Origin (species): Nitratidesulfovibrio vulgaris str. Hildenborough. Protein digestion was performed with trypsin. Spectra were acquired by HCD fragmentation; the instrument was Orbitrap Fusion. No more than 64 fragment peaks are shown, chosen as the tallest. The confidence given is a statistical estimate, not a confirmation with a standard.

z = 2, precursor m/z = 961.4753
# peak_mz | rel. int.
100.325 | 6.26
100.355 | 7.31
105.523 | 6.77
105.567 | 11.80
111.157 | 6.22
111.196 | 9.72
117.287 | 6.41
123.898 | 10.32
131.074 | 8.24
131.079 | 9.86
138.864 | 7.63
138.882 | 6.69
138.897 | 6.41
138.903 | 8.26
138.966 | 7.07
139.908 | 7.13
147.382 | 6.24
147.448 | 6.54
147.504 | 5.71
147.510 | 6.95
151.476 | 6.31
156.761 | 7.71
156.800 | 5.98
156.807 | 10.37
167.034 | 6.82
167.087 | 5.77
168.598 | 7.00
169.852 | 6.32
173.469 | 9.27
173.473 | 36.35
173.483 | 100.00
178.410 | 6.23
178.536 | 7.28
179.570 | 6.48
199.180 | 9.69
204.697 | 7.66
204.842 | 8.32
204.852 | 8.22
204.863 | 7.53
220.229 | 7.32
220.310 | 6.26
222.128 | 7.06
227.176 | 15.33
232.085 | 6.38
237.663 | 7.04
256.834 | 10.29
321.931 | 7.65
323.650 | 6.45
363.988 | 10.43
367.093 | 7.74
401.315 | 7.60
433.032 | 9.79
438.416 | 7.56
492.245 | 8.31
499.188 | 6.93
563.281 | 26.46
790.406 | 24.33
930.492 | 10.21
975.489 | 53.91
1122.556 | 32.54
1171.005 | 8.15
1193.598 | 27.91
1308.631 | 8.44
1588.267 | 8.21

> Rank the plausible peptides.
LLIC(+57.02)NDAFGQNIASTER - 99%

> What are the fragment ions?
199.180 [a2] | 227.176 [b2] | 492.245 [y4] | 563.281 [y5] | 790.406 [y7] | 975.489 [y9] | 1122.556 [y10] | 1193.598 [y11] | 1308.631 [y12]

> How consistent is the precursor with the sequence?
With a calculated m/z of 961.4755, the error comes to -0.2 ppm.

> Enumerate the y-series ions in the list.
y4, y5, y7, y9, y10, y11 and y12.

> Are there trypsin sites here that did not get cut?
It has none.

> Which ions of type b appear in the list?
b2.